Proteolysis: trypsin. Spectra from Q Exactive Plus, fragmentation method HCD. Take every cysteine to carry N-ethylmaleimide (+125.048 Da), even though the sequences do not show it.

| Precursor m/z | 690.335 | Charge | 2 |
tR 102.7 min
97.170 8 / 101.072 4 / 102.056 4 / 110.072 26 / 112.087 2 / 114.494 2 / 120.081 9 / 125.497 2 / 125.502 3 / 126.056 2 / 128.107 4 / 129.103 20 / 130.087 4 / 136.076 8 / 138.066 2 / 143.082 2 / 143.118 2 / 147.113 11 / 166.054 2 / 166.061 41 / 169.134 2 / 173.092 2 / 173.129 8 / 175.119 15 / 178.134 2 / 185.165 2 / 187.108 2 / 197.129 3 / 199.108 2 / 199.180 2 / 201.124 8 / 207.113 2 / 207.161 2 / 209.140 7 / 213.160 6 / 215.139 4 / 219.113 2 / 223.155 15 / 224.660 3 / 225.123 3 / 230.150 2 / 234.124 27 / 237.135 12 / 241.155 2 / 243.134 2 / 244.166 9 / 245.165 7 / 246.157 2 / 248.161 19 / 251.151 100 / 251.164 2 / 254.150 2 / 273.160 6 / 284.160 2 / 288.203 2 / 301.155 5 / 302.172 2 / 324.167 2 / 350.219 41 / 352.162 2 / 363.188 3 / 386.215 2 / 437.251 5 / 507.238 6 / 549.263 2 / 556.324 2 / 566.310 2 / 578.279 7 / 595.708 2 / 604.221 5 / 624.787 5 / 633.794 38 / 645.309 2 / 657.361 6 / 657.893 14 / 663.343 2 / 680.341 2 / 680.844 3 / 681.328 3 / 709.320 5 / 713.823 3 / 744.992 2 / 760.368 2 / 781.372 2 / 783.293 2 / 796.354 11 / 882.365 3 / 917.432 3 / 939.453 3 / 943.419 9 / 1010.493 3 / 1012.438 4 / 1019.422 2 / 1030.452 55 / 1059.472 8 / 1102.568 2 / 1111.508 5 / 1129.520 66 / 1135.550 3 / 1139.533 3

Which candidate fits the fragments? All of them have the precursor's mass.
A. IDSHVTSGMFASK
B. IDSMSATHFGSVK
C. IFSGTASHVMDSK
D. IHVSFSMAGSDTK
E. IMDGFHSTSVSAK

Option D. Matched b and y ions stand at 2 for A, 2 for B, 2 for C, 14 for D and 3 for E.

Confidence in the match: 99%
Peak annotations: {"b2": 251.151, "y11": 1129.520, "y10": 1030.452, "b3": 350.219, "y12++": 633.794, "imm. H": 110.072, "y1-H2O": 129.103, "y2": 248.161, "a2": 223.155, "internal-HV": 237.135, "y1": 147.113, "y8": 796.354, "y9": 943.419, "imm. F": 120.081, "internal-HV-CO": 209.140, "y6": 578.279, "y5": 507.238, "y11-H2O": 1111.508, "y12-H2O++": 624.787, "b4": 437.251, "y7": 709.320, "y10-H2O": 1012.438, "y1-NH3": 130.087, "prec-H2O++": 681.328, "y3": 363.188, "internal-HVS": 324.167, "b5-H2O": 566.310, "internal-VS": 187.108, "y2-H2O": 230.150}